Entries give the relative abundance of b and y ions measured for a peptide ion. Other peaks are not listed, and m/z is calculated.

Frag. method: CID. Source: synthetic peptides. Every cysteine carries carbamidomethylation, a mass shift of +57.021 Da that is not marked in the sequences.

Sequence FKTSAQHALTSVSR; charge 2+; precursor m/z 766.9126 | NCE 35
(262.1510 0.03) "y2"; (276.1707 0.12) "b2"
(361.2194 0.03) "y3"; (367.2138 0.01) "y7 2+"
(377.2183 0.04) "b3"; (400.7061 0.01) "b7 2+"
(435.7432 0.05) "y8 2+"; (436.2247 0.05) "b8 2+"
(448.2514 0.17) "y4"; (464.2504 0.15) "b4"
(535.2875 0.10) "b5"; (535.2911 0.10) "y10 2+"
(543.2905 0.01) "b10 2+"; (549.2991 0.37) "y5"
(578.8071 0.18) "y11 2+"; (586.8066 0.01) "b11 2+"
(629.3309 1.00) "y12 2+"; (636.3408 0.01) "b12 2+"
(662.3832 0.43) "y6"; (663.3461 0.23) "b6"
(679.8568 0.01) "b13 2+"; (693.3784 0.20) "y13 2+"
(733.4203 0.60) "y7"; (800.4050 0.22) "b7"
(870.4792 0.83) "y8"; (871.4421 0.46) "b8"
(984.5261 0.23) "b9"; (998.5378 0.47) "y9"
(1069.5748 0.31) "y10"; (1085.5739 0.12) "b10"
(1156.6069 0.38) "y11"; (1172.6058 0.03) "b11"
(1257.6545 0.41) "y12"; (1271.6743 0.07) "b12"
(1358.7063 0.05) "b13"; (1385.7495 0.01) "y13"

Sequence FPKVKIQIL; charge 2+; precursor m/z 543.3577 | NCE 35
(236.6496 0.01) "b4 2+"; (245.1284 0.12) "b2"
(245.1860 0.12) "y2"; (357.2391 0.02) "b6 2+"
(357.2496 0.02) "y6 2+"; (373.2234 0.08) "b3"
(373.2445 0.08) "y3"; (421.2683 0.61) "b7 2+"
(421.2971 0.61) "y7 2+"; (469.8235 0.49) "y8 2+"
(472.2918 0.07) "b4"; (477.8104 1.00) "b8 2+"
(486.3286 0.19) "y4"; (600.3868 0.03) "b5"
(614.4236 0.09) "y5"; (713.4709 0.19) "b6"
(713.4920 0.19) "y6"; (841.5294 0.26) "b7"
(841.5870 0.26) "y7"; (938.6397 0.02) "y8"
(954.6135 0.02) "b8"

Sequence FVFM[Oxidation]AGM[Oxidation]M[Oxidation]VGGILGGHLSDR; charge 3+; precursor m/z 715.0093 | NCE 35
(247.1441 0.10) "b2"; (290.1459 0.02) "y2"
(314.1641 0.05) "y5 2+"; (371.1855 0.08) "y7 2+"
(377.1779 0.03) "y3"; (394.2125 0.10) "b3"
(427.7276 0.15) "y8 2+"; (484.2696 0.07) "y9 2+"
(490.2620 0.11) "y4"; (541.2479 0.24) "b4"
(541.2911 0.24) "y11 2+"; (590.8253 0.13) "y12 2+"
(612.2850 0.24) "b5"; (627.3209 0.34) "y5"
(664.3430 0.15) "y13 2+"; (669.3065 0.18) "b6"
(684.3423 0.26) "y6"; (741.3638 0.19) "y7"
(766.3714 0.73) "y15 2+"; (801.8900 0.78) "y16 2+"
(816.3419 0.14) "b7"; (827.3829 0.12) "b16 2+"
(854.4479 0.15) "y8"; (875.4077 0.48) "y17 2+"
(883.9250 0.08) "b17 2+"; (948.9419 1.00) "y18 2+"
(967.5320 0.12) "y9"; (984.9545 0.07) "b19 2+"
(1024.5535 0.03) "y10"; (1062.4457 0.03) "b9"
(1081.5748 0.04) "y11"; (1119.4672 0.03) "b10"
(1176.4886 0.06) "b11"; (1180.6433 0.02) "y12"
(1289.5728 0.04) "b12"; (1327.6787 0.01) "y13"
(1402.6567 0.01) "b13"; (1459.6782 0.01) "b14"
(1516.6997 0.01) "b15"

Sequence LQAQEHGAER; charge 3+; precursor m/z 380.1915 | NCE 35
(175.1190 0.56) "y1"; (188.1030 0.01) "y3 2+"
(216.6137 0.02) "y4 2+"; (242.1499 0.08) "b2"
(285.1432 0.02) "y5 2+"; (304.1616 0.02) "y2"
(313.1870 0.01) "b3"; (349.6645 0.03) "y6 2+"
(354.1772 0.12) "b6 2+"; (375.1987 0.01) "y3"
(382.6879 0.01) "b7 2+"; (413.6937 0.02) "y7 2+"
(418.2065 0.02) "b8 2+"; (432.2201 0.09) "y4"
(441.2456 0.02) "b4"; (449.2123 0.44) "y8 2+"
(482.7278 1.00) "b9 2+"; (513.2416 0.08) "y9 2+"
(569.2791 0.01) "y5"; (570.2882 0.01) "b5"
(698.3217 0.01) "y6"; (707.3471 0.02) "b6"
(764.3686 0.01) "b7"

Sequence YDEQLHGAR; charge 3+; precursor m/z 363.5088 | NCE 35
(123.5817 0.01) "y2 2+"; (152.0924 0.01) "y3 2+"
(175.1190 0.01) "y1"; (220.6219 0.03) "y4 2+"
(246.1561 0.01) "y2"; (277.1639 0.06) "y5 2+"
(279.0975 0.16) "b2"; (303.1775 0.07) "y3"
(341.1932 0.04) "y6 2+"; (393.6745 0.02) "b6 2+"
(405.7145 0.51) "y7 2+"; (408.1401 0.01) "b3"
(422.1852 0.01) "b7 2+"; (440.2365 0.03) "y4"
(463.2279 1.00) "y8 2+"; (536.1987 0.01) "b4"
(553.3205 0.02) "y5"; (649.2828 0.01) "b5"
(681.3791 0.01) "y6"; (786.3417 0.01) "b6"

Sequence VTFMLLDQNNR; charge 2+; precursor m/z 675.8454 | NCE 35
(201.1234 0.01) "b2"; (289.1619 0.07) "y2"
(323.6488 0.01) "y5 2+"; (348.1918 0.07) "b3"
(380.1908 0.21) "y6 2+"; (403.2048 0.31) "y3"
(436.7329 0.02) "y7 2+"; (479.2323 0.09) "b4"
(531.2634 0.29) "y4"; (575.7873 0.38) "y9 2+"
(592.3163 0.33) "b5"; (626.3112 0.06) "y10 2+"
(646.2903 1.00) "y5"; (705.4004 0.38) "b6"
(759.3744 0.92) "y6"; (820.4274 0.19) "b7"
(872.4584 0.48) "y7"; (948.4859 0.14) "b8"
(1003.4990 0.18) "y8"; (1062.5288 0.08) "b9"
(1150.5674 0.11) "y9"; (1176.5718 0.06) "b10"
(1251.6150 0.01) "y10"

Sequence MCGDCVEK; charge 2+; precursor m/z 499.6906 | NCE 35
(147.1128 0.01) "y1"; (276.1554 0.03) "y2"
(292.0784 0.22) "b2"; (349.0999 0.01) "b3"
(375.2238 0.01) "y3"; (434.1704 0.29) "y7 2+"
(464.1268 0.04) "b4"; (535.2545 0.06) "y4"
(624.1575 0.01) "b5"; (650.2814 0.04) "y5"
(707.3029 1.00) "y6"; (723.2259 0.02) "b6"
(852.2685 0.04) "b7"; (867.3335 0.34) "y7"

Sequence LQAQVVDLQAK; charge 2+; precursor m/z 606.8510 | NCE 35
(218.1499 0.03) "y2"; (242.1499 0.29) "b2"
(313.1870 0.11) "b3"; (346.2085 0.04) "y3"
(441.2456 0.09) "b4"; (450.7611 0.01) "y8 2+"
(459.2926 0.10) "y4"; (486.2797 0.02) "y9 2+"
(540.3140 0.25) "b5"; (550.3090 0.07) "y10 2+"
(574.3195 0.25) "y5"; (639.3824 0.09) "b6"
(673.3879 0.53) "y6"; (754.4094 0.09) "b7"
(772.4564 0.30) "y7"; (867.4935 0.06) "b8"
(900.5149 0.21) "y8"; (971.5520 1.00) "y9"
(995.5520 0.05) "b9"; (1066.5891 0.05) "b10"
(1099.6106 0.01) "y10"